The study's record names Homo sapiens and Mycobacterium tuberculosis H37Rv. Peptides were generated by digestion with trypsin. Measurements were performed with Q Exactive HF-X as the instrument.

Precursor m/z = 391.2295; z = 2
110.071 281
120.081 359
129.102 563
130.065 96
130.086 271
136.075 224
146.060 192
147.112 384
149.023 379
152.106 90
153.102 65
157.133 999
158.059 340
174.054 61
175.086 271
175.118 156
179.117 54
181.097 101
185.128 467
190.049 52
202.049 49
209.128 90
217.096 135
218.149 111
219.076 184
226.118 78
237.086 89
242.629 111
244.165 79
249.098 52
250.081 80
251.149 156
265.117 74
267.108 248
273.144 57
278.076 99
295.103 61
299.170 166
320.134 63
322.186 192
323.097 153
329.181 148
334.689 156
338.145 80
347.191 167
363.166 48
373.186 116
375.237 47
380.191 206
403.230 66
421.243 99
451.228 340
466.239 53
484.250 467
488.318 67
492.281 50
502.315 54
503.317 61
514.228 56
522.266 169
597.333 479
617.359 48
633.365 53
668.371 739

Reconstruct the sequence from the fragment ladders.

The precursor sits at m/z 391.2295 with charge 2+, so the neutral mass is 780.444 Da.

y ladder, starting at 19.018 for water plus a proton, read from the C-terminus:
y1 147.112: +128.094 = K
y2 218.149: +71.037 = A
y3 347.191: +129.042 = E
y4 484.250: +137.059 = H
y5 597.333: +113.083 = L/I
y6 668.371: +71.038 = A
What is left from the last y ion to MH+: 113.08 = L/I

The sequence assigned to this spectrum is IALHEAK, and its computed mass is 780.449 Da. Telling L from I takes more than these masses.

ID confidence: probable, 90%
Interpreted peaks: 110.071 is immonium H | 129.102 is y1-H2O+ | 130.086 is y1-NH3+ | 147.112 is y1+ | 157.133 is a2+ | 185.128 is b2+ | 218.149 is y2+ | 242.629 is y4++ | 249.098 is int HE-H2O | 251.149 is int LH | 267.108 is int HE | 299.170 is y5++ | 320.134 is int HEA-H2O | 322.186 is int ALH | 329.181 is y3-H2O+ | 334.689 is y6++ | 338.145 is int HEA | 347.191 is y3+ | 380.191 is int LHE | 451.228 is int ALHE | 466.239 is y4-H2O+ | 484.250 is y4+ | 597.333 is y5+ | 668.371 is y6+